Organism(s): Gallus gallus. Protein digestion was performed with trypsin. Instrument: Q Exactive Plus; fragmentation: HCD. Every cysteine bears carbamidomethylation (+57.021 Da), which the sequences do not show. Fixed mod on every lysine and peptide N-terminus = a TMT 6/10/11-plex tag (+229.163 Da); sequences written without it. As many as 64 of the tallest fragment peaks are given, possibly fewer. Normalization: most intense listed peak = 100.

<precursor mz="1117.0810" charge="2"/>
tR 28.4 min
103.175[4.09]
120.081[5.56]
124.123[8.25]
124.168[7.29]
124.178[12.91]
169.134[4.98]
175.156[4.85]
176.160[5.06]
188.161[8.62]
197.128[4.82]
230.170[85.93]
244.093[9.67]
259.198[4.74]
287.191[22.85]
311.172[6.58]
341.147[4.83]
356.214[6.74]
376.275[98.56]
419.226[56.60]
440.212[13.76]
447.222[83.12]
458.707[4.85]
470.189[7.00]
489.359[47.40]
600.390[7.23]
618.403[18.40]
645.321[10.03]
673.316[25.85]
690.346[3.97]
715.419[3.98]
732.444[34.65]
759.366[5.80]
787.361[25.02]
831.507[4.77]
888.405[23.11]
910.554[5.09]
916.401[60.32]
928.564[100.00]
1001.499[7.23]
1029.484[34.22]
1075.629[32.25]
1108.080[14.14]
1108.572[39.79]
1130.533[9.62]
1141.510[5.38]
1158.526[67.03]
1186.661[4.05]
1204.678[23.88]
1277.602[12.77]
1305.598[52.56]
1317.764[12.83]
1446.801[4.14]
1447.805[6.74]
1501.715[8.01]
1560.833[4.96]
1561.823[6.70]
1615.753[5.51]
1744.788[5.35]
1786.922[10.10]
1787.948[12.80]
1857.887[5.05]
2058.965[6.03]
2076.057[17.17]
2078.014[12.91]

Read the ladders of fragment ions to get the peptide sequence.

Precursor at m/z 1117.0810 and 2+, hence neutral mass 2232.147 Da.

y ions read from the C-terminal end; the starting point is water plus a proton (19.018):
y1 376.275: +357.257 = K(+229.16)
y2 489.359: +113.084 = L/I
y3 618.403: +129.044 = E
y4 732.444: +114.041 = N
y5 831.507: +99.063 = V
y6 928.564: +97.057 = P
y7 1075.629: +147.065 = F
y8 1204.678: +129.049 = E
y9 1317.764: +113.086 = L/I
y10 1446.801: +129.037 = E
y11 1560.833: +114.032 = N
Spacing between the final y ion and MH+: 672.32 = unidentified residues

b fragments, read from the N-terminus, starting with one proton (1.007):
b1 287.191: +286.184 = G with the terminal +229.16
b2 447.222: +160.031 = C(+57.02)
b4 673.316: +226.094 = a gap consistent with E + P
b5 787.361: +114.045 = N
b6 916.401: +129.040 = E
b7 1029.484: +113.083 = L/I
b8 1158.526: +129.042 = E
b9 1305.598: +147.072 = F
b11 1501.715: +196.117 = a gap consistent with P + V
b12 1615.753: +114.038 = N
b13 1744.788: +129.035 = E
b14 1857.887: +113.099 = L/I
What remains between the final b ion and the whole peptide (MH+, less water)? 357.26 = K(+229.16)

These singly charged ions give only part of the sequence: GC<226.094>NELEFPVNELK. L stands for leucine or isoleucine, which have the same mass.

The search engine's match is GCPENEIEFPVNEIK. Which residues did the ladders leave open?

226.094: PE, 226.095 by calculation
Peptide mass: 2232.150 Da (calculated).

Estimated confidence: 0.99
Assigned peaks:
120.081  F immonium
169.134  int(PV-CO)
197.128  int(PV)
230.170  cleaved tag
244.093  int(EN)
259.198  a1
287.191  b1
311.172  int(PVN)
341.147  int(PEN)
376.275  y1
419.226  a2
440.212  int(PVNE)
447.222  b2
470.189  int(PENE)
489.359  y2
600.390  y3-H2O
618.403  y3
645.321  a4
673.316  b4
715.419  y4-NH3
732.444  y4
759.366  a5
787.361  b5
831.507  y5
888.405  a6
910.554  y6-H2O
916.401  b6
928.564  y6
1029.484  b7
1075.629  y7
1108.080  prec-H2O^2
1108.572  prec-NH3^2
1130.533  a8
1141.510  b8-NH3
1158.526  b8
1186.661  y8-H2O
1204.678  y8
1277.602  a9
1305.598  b9
1317.764  y9
1446.801  y10
1447.805  y10 13C
1501.715  b11
1560.833  y11
1561.823  y11 13C
1615.753  b12
1744.788  b13
1857.887  b14